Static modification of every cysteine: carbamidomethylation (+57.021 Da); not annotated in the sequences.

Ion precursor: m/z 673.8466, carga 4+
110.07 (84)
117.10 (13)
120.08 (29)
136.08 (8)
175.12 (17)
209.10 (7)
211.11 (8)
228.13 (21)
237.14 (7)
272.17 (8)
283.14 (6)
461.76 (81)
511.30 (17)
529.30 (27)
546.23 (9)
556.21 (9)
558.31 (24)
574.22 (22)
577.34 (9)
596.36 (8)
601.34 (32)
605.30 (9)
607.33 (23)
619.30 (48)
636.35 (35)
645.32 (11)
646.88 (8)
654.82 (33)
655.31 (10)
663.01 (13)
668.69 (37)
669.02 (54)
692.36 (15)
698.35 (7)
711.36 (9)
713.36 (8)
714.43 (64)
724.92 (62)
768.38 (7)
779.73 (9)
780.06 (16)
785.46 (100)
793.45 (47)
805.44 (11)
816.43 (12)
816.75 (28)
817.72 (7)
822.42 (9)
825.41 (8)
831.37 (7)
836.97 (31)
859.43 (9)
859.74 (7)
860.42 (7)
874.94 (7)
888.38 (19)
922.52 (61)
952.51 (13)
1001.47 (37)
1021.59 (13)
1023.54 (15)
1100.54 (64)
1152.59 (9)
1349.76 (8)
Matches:
- VQQAQDLDHIIAAHEAFLDTITSR	90%
Modified residues: none; Molecular formula: C117H186N34O39; Precursor error: -1.6 ppm; Matched intensity: 24%; Bond coverage: 11 of 23; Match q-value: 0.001; Protein: Tubulin gamma complex component 3 (Tubgcp3, A0A8I6GLP6); Location: 766-789; Protein's organism: Rattus norvegicus; Observed mass: 2691.357 Da
Peaks accounted for:
110.07 H immonium
120.08 F immonium
175.12 y1
211.11 b2-NH3
228.13 b2
577.34 y5
645.32 y11++
692.36 y6
713.36 y19+++
779.73 y21+++
780.06 y21+++ isotope
805.44 y7
822.42 y22+++
952.51 y8
1023.54 y9
1100.54 b20-NH3++
1152.59 y10

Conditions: The material is from Rattus norvegicus. Experimental condition: material: decellularized polycaprolactone fiber reinforced biotube. Digestion was done with trypsin. Fragment spectra were generated by HCD and measured on Orbitrap Fusion.